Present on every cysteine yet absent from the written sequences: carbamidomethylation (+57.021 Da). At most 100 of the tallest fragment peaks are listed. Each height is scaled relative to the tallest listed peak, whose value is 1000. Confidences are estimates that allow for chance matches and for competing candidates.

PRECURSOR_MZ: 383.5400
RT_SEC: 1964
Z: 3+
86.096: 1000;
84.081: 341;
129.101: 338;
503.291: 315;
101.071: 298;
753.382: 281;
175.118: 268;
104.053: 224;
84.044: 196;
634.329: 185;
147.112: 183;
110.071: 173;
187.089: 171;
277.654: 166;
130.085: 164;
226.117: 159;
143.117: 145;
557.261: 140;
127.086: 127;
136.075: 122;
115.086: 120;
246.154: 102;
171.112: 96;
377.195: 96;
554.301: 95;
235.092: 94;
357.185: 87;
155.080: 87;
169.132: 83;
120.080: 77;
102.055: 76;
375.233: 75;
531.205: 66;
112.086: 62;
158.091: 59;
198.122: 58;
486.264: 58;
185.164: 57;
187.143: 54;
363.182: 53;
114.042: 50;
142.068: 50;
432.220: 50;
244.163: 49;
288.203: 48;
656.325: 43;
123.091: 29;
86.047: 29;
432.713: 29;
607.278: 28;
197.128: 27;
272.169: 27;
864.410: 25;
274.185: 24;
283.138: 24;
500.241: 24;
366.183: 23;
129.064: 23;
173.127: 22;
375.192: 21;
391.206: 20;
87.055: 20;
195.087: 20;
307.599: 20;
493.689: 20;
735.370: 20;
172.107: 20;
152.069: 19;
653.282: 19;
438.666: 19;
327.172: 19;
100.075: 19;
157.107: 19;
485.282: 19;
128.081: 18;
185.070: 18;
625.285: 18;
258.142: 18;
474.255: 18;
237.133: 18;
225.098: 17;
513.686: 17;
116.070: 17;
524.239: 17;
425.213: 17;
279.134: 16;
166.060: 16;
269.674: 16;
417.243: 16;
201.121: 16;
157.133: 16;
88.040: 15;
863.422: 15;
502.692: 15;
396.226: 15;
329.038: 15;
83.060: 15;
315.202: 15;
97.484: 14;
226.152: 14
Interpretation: LGPQPVGHSEK (0.99)
PTMs: none | Molecular formula: C50H81N15O16 | Precursor error: -0.3 ppm | Share of listed intensity explained: 50% | Organism: Mus musculus | Order not fixed by the main ion series: L1-G2, P3-Q4, S9-E10
Matched peaks: 84.044 [imm. E-H2O]; 84.081 [imm. K-NH3]; 86.096 [imm. L/I]; 101.071 [imm. Q]; 102.055 [imm. E]; 110.071 [imm. H]; 129.101 [y1-H2O+]; 130.085 [y1-NH3+]; 143.117 [a2+]; 147.112 [y1+]; 171.112 [b2+]; 258.142 [y2-H2O+]; 279.134 [y5++]; 283.138 [int. GPQ]; 363.182 [y3+]; 377.195 [y7++]; 391.206 [int. PVGH]; 396.226 [b4+]; 432.220 [y8-H2O++]; 432.713 [y8-NH3++]; 500.241 [y4+]; 557.261 [y5+]; 607.278 [int. PVGHSE]; 656.325 [y6+]; 735.370 [y7-H2O+]; 753.382 [y7+]; 863.422 [y8-H2O+]; 864.410 [y8-NH3+]

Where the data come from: This sample is of Mus musculus origin. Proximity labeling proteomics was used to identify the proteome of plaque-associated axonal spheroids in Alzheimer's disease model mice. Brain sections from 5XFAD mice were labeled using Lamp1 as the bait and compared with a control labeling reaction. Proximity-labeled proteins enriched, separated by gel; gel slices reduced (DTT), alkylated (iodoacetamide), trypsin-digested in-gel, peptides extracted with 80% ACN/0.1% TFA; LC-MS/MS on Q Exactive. Sample details: treatment: proximity labeling with Lamp1 bait. Digestion of the proteins employed trypsin. MS instrument: Q Exactive | fragmentation: HCD.